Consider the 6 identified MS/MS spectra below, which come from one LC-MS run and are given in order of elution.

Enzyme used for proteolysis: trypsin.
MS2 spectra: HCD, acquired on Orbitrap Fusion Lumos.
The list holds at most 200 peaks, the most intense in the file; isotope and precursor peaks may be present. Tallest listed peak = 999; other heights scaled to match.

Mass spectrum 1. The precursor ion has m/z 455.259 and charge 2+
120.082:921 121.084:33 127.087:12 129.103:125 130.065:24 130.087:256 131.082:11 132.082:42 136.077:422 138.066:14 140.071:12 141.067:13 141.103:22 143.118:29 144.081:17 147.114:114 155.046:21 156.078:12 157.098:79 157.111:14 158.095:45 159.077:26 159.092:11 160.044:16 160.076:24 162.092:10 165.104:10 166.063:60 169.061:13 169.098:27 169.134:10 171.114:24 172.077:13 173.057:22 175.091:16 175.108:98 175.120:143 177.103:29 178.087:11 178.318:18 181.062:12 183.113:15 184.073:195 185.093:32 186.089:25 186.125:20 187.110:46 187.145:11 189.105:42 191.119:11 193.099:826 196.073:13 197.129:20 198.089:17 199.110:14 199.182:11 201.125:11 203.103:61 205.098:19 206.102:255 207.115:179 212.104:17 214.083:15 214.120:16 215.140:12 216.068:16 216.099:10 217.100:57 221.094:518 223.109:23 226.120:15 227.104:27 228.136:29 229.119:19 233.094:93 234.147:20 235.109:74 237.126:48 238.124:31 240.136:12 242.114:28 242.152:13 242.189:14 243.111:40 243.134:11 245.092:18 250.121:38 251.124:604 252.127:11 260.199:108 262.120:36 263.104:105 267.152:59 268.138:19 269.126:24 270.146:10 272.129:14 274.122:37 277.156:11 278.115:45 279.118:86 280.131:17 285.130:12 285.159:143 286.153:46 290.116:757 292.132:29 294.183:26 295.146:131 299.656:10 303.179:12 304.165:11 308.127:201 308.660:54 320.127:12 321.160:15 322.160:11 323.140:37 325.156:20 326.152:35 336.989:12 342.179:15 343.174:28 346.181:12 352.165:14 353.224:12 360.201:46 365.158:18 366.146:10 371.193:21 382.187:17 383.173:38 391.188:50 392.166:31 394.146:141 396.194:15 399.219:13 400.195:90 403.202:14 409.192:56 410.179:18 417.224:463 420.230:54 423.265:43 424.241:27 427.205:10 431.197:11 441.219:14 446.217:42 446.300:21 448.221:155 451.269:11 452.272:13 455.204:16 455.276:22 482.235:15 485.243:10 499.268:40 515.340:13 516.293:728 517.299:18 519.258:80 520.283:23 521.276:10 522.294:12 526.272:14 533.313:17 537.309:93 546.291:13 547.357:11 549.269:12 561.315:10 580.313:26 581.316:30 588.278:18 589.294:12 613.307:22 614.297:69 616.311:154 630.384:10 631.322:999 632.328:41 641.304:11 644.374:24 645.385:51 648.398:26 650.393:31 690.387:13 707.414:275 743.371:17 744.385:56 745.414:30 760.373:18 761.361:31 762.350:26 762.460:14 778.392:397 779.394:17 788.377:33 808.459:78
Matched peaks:
m/z 147.114: y1 +K
m/z 260.199: y2 +L
m/z 423.265: y3 +Y
m/z 537.309: y4 +N
m/z 650.393: y5 +I
m/z 707.414: y6 +G
m/z 808.459: y7 +T
m/z 203.103: b2 +TT
m/z 129.103: y1-H2O
m/z 130.087: y1-NH3
m/z 242.189: y2-H2O
m/z 520.283: y4-NH3
m/z 690.387: y6-NH3
m/z 185.093: b2-H2O
m/z 242.114: b3-H2O
m/z 175.108: a2
m/z 136.077: imm. Y
Candidate: TTGINYLK
ID confidence: 90%

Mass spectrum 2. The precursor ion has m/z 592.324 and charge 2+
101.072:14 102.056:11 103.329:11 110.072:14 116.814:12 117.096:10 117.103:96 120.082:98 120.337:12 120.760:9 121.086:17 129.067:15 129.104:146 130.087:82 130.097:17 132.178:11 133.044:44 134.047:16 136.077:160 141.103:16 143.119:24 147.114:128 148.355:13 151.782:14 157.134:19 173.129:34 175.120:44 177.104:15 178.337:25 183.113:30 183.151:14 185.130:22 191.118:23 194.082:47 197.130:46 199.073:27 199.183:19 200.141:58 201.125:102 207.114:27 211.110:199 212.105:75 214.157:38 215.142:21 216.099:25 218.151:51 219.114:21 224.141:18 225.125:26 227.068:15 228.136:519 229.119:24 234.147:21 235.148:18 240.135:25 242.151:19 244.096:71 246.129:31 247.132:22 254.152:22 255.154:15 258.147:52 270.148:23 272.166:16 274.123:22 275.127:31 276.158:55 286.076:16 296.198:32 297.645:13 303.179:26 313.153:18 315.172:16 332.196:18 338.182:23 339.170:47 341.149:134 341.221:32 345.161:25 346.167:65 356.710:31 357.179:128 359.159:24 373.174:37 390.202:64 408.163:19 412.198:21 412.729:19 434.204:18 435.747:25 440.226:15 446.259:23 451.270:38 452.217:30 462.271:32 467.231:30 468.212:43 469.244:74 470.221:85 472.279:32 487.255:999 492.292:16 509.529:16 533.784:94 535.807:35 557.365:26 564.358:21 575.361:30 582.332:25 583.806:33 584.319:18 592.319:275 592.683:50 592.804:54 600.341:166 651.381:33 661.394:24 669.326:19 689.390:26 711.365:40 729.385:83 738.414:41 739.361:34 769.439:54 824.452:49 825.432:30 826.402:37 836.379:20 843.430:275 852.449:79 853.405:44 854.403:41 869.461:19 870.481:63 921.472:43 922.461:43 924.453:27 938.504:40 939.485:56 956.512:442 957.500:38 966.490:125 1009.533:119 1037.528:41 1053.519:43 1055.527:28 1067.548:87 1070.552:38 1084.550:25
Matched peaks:
m/z 147.114: y1 +K
m/z 276.158: y2 +E
m/z 390.202: y3 +N
m/z 487.255: y4 +P
m/z 600.341: y5 +L
m/z 729.385: y6 +E
m/z 843.430: y7 +N
m/z 956.512: y8 +I
m/z 228.136: b2 +VQ
m/z 341.221: b3 +I
m/z 1037.528: b9
m/z 129.104: y1-H2O
m/z 130.087: y1-NH3
m/z 258.147: y2-H2O
m/z 373.174: y3-NH3
m/z 469.244: y4-H2O
m/z 582.332: y5-H2O
m/z 826.402: y7-NH3
m/z 938.504: y8-H2O
m/z 939.485: y8-NH3
m/z 1067.548: y9-NH3
m/z 533.784: y9-H2O²⁺
m/z 211.110: b2-NH3
m/z 200.141: a2
m/z 1009.533: a9
m/z 583.806: parent-NH3²⁺
m/z 212.105: internal PN
m/z 214.157: internal QI-CO
m/z 216.099: internal NE-CO
m/z 242.151: internal QI
m/z 244.096: internal NE
m/z 339.170: internal INE-H2O
m/z 341.149: internal PNE
m/z 357.179: internal INE
m/z 101.072: imm. Q
m/z 102.056: imm. E
Candidate: VQINELPNEK
ID confidence: 99%

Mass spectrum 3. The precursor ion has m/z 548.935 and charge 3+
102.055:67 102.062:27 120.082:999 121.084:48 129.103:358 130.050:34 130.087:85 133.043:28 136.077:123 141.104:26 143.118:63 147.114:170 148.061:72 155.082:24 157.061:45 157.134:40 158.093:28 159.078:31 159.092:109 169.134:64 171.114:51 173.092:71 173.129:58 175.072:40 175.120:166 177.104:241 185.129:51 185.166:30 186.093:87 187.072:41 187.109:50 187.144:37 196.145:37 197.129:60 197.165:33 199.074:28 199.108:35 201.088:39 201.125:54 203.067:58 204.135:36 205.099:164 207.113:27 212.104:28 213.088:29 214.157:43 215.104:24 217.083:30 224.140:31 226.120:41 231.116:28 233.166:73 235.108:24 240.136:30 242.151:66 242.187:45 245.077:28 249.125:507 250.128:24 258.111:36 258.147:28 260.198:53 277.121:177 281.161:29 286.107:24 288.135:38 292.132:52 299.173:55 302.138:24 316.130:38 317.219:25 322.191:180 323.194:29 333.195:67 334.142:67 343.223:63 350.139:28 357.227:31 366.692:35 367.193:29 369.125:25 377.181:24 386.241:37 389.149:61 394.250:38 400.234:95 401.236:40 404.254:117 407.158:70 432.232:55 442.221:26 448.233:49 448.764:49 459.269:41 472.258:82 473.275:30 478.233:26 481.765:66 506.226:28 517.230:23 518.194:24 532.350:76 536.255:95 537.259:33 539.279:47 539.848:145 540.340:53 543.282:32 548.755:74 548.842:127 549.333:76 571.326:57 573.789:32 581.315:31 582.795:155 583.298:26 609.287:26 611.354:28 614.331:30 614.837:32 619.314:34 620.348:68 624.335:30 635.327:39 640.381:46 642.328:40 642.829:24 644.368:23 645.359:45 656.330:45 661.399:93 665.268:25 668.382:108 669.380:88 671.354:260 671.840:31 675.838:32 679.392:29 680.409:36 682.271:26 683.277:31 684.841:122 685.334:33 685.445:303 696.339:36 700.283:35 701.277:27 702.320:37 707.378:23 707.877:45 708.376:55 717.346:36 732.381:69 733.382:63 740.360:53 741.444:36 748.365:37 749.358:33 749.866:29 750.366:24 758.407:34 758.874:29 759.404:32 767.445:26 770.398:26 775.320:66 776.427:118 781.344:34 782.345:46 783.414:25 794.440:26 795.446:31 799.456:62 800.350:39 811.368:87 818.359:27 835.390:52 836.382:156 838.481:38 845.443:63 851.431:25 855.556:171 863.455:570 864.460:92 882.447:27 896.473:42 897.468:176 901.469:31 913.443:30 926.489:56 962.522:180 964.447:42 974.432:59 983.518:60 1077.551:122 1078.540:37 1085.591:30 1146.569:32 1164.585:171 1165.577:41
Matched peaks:
m/z 147.114: y1 +K
m/z 260.198: y2 +I
m/z 404.254: y4 +GS
m/z 532.350: y5 +K
m/z 661.399: y6 +E
m/z 776.427: y7 +D
m/z 863.455: y8 +S
m/z 432.232: y8²⁺
m/z 962.522: y9 +V
m/z 481.765: y9²⁺
m/z 1077.551: y10 +D
m/z 539.279: y10²⁺
m/z 1164.585: y11 +S
m/z 582.795: y11²⁺
m/z 656.330: y12²⁺ +F
m/z 684.841: y13²⁺ +G
m/z 749.358: y14²⁺ +E
m/z 277.121: b2 +FE
m/z 334.142: b3 +G
m/z 683.277: b6 +FSD
m/z 782.345: b7 +V
m/z 129.103: y1-H2O
m/z 130.087: y1-NH3
m/z 242.187: y2-H2O
m/z 386.241: y4-H2O
m/z 644.368: y6-NH3
m/z 322.191: y6-H2O²⁺
m/z 758.407: y7-H2O
m/z 845.443: y8-H2O
m/z 1146.569: y11-H2O
m/z 573.789: y11-H2O²⁺
m/z 675.838: y13-H2O²⁺
m/z 740.360: y14-H2O²⁺
m/z 316.130: b3-H2O
m/z 665.268: b6-H2O
m/z 249.125: a2
m/z 159.078: internal EG-CO
m/z 173.129: internal SI-CO
m/z 175.072: internal SD-CO
m/z 177.104: internal GF-CO
m/z 187.072: internal EG
m/z 187.109: internal VS
m/z 201.125: internal SI
m/z 203.067: internal SD
m/z 205.099: internal GF
m/z 207.113: internal FS-CO
m/z 215.104: internal DV
m/z 217.083: internal DE-CO
m/z 235.108: internal FS
m/z 240.136: internal EK-H2O
m/z 245.077: internal DE
m/z 258.147: internal EK
m/z 292.132: internal GFS
m/z 302.138: internal SDV
m/z 350.139: internal FSD
m/z 407.158: internal GFSD
m/z 102.055: imm. E
m/z 120.082: imm. F
m/z 121.084: imm. F 13C
m/z 250.128: a2 13C
m/z 583.298: y11²⁺ 13C
m/z 749.866: y14²⁺ 13C
m/z 750.366: y14²⁺ 13C2
m/z 759.404: y7-H2O 13C
m/z 864.460: y8 13C
Candidate: FEGFSDVSDEKGSIK
ID confidence: 99%

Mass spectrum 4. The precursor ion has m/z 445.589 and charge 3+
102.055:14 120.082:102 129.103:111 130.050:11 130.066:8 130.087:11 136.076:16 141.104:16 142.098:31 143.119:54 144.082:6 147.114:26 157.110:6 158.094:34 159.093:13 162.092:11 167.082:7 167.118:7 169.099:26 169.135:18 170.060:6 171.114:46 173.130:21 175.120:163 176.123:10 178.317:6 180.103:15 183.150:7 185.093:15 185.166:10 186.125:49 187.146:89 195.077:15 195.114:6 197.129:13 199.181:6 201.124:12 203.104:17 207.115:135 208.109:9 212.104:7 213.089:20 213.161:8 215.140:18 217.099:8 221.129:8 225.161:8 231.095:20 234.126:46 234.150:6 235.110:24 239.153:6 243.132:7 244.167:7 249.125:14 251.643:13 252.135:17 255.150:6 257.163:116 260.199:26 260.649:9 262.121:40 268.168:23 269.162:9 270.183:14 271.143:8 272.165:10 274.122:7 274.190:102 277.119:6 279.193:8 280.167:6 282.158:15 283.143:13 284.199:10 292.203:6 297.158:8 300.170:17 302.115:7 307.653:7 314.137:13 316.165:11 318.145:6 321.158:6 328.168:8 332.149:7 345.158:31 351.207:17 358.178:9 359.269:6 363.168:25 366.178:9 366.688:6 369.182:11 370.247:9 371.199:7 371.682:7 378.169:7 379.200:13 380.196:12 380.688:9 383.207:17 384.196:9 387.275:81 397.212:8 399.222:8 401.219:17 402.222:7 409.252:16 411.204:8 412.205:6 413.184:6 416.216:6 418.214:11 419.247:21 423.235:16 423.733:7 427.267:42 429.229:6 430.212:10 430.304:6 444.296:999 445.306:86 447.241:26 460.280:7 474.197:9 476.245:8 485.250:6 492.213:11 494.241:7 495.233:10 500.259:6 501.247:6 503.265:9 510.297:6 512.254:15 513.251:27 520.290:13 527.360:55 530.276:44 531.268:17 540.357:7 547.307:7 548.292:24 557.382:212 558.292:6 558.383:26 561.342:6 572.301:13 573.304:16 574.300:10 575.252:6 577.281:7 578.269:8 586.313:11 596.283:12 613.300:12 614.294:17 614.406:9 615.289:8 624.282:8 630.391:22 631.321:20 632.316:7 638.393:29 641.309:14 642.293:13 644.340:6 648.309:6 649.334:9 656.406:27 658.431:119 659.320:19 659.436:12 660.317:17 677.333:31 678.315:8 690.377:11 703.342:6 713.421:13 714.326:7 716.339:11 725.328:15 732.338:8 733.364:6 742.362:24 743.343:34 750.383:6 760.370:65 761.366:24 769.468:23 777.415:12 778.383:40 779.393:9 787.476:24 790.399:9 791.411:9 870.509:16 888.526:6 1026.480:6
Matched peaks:
m/z 175.120: y1 +R
m/z 274.190: y2 +V
m/z 387.275: y3 +I
m/z 557.382: y5 +IG
m/z 279.193: y5²⁺
m/z 658.431: y6 +T
m/z 787.476: y7 +E
m/z 888.526: y8 +T
m/z 186.125: b2 +GK
m/z 300.170: b3 +N
m/z 447.241: b4 +F
m/z 548.292: b5 +T
m/z 677.333: b6 +E
m/z 778.383: b7 +T
m/z 157.110: y1-H2O
m/z 158.094: y1-NH3
m/z 257.163: y2-NH3
m/z 370.247: y3-NH3
m/z 427.267: y4-NH3
m/z 540.357: y5-NH3
m/z 769.468: y7-H2O
m/z 870.509: y8-H2O
m/z 169.099: b2-NH3
m/z 282.158: b3-H2O
m/z 283.143: b3-NH3
m/z 429.229: b4-H2O
m/z 430.212: b4-NH3
m/z 530.276: b5-H2O
m/z 531.268: b5-NH3
m/z 659.320: b6-H2O
m/z 760.370: b7-H2O
m/z 380.688: b7-H2O²⁺
m/z 419.247: a4
m/z 520.290: a5
m/z 649.334: a6
m/z 750.383: a7
m/z 143.119: internal IG-CO
m/z 171.114: internal IG
m/z 185.166: internal IV-CO
m/z 187.146: internal TI-CO
m/z 197.129: internal TI-H2O
m/z 213.161: internal IV
m/z 215.140: internal TI
m/z 221.129: internal FT-CO
m/z 234.126: internal NF-CO
m/z 249.125: internal FT
m/z 262.121: internal NF
m/z 270.183: internal GIV
m/z 272.165: internal TIG
m/z 284.199: internal IGI
m/z 314.137: internal TET-H2O
m/z 332.149: internal TET
m/z 345.158: internal NFT-H2O
m/z 363.168: internal NFT
m/z 378.169: internal FTE
m/z 492.213: internal NFTE
m/z 102.055: imm. E
m/z 120.082: imm. F
m/z 176.123: y1 13C
m/z 558.383: y5 13C
m/z 659.436: y6 13C
m/z 761.366: b7-H2O 13C
m/z 779.393: b7 13C
Candidate: GKNFTETIGIVR
ID confidence: 99%

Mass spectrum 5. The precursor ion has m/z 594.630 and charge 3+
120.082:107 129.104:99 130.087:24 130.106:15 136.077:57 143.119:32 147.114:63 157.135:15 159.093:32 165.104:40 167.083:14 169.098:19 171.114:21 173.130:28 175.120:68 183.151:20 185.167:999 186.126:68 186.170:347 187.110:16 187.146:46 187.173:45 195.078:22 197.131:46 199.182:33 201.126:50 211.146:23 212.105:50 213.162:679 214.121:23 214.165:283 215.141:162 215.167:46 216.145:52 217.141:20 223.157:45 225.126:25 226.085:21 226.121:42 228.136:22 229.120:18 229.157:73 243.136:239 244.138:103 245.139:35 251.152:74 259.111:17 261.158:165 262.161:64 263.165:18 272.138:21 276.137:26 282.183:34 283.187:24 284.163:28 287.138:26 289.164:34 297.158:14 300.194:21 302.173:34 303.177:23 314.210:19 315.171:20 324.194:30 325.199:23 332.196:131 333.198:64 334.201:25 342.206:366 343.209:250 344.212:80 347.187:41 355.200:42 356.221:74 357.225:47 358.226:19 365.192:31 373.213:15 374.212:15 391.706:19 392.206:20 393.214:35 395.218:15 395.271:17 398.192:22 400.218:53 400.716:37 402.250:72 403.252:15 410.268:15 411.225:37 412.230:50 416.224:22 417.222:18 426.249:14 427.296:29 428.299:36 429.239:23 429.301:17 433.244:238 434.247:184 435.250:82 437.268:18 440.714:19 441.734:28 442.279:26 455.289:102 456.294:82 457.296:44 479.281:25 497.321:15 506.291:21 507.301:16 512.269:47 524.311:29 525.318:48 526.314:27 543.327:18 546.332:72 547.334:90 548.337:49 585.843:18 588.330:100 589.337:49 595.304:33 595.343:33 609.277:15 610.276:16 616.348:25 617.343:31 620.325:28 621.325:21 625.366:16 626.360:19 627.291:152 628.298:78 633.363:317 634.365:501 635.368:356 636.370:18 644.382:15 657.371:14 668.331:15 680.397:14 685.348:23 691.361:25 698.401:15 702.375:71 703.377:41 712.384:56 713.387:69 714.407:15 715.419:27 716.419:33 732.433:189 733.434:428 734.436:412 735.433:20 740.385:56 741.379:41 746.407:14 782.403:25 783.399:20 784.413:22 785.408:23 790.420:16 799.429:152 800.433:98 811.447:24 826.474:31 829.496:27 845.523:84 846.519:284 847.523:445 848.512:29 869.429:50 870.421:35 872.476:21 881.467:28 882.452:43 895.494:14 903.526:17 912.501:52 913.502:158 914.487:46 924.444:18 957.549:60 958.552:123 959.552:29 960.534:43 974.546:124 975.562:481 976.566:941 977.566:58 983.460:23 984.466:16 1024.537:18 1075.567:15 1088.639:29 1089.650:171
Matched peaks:
m/z 175.120: y1 +R
m/z 289.164: y2 +N
m/z 402.250: y3 +I
m/z 588.330: y4 +W
m/z 702.375: y5 +N
m/z 799.429: y6 +P
m/z 400.218: y6²⁺
m/z 251.152: b2 +HL
m/z 365.192: b3 +N
m/z 512.269: b4 +F
m/z 627.291: b5 +D
m/z 740.385: b6 +I
m/z 869.429: b7 +E
m/z 983.460: b8 +N
m/z 272.138: y2-NH3
m/z 685.348: y5-NH3
m/z 782.403: y6-NH3
m/z 391.706: y6-NH3²⁺
m/z 347.187: b3-H2O
m/z 609.277: b5-H2O
m/z 223.157: a2
m/z 712.384: a6
m/z 120.082: imm. F
m/z 159.093: imm. W
m/z 400.716: y6²⁺ 13C
m/z 403.252: y3 13C
m/z 589.337: y4 13C
m/z 628.298: b5 13C
m/z 703.377: y5 13C
m/z 800.433: y6 13C
m/z 984.466: b8 13C
Candidate: HLNFDIENPNWINR
ID confidence: 90%
Looks chimeric with: VLELVSITANK/2 at m/z 593.86, with y1 147.114, b2 213.162, y2 261.158, y3 332.196, b3 342.206, y4 433.244, b4 455.289, y5 546.332, y6 633.363, y7 732.433

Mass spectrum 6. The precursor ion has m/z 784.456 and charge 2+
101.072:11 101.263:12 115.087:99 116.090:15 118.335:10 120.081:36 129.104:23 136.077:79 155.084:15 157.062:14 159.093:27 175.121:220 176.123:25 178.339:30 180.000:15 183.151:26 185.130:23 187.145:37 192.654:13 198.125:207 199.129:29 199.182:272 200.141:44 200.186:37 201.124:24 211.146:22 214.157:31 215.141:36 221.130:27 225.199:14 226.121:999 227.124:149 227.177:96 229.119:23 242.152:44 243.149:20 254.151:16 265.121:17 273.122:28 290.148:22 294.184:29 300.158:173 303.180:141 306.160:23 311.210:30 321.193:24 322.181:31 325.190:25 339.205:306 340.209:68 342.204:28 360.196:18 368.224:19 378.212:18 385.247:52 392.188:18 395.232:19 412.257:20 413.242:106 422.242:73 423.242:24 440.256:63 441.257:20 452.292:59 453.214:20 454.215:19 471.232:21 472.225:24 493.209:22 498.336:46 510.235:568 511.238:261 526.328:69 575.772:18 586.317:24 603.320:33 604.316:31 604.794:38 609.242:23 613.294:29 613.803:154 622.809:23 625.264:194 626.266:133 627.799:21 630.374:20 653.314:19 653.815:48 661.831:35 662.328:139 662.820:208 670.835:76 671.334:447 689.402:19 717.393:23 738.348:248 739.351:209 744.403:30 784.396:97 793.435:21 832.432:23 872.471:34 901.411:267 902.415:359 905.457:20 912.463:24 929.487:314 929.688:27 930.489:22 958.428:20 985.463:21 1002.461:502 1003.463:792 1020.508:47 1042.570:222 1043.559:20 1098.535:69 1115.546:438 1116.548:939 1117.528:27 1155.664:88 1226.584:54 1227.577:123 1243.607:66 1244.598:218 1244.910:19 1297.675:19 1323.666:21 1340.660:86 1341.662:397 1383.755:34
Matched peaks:
m/z 175.121: y1 +R
m/z 303.180: y2 +Q
m/z 744.403: y6
m/z 872.471: y7 +Q
m/z 929.487: y8 +G
m/z 1042.570: y9 +I
m/z 1155.664: y10 +L
m/z 1383.755: y12 +DL
m/z 185.130: b2 +IA
m/z 300.158: b3 +D
m/z 413.242: b4 +L
m/z 526.328: b5 +L
m/z 912.463: y8-NH3
m/z 395.232: b4-H2O
m/z 385.247: a4
m/z 498.336: a5
m/z 101.072: imm. Q
m/z 176.123: y1 13C
m/z 930.489: y8 13C
Candidate: IADLLIGQNVLDQR
ID confidence: 90%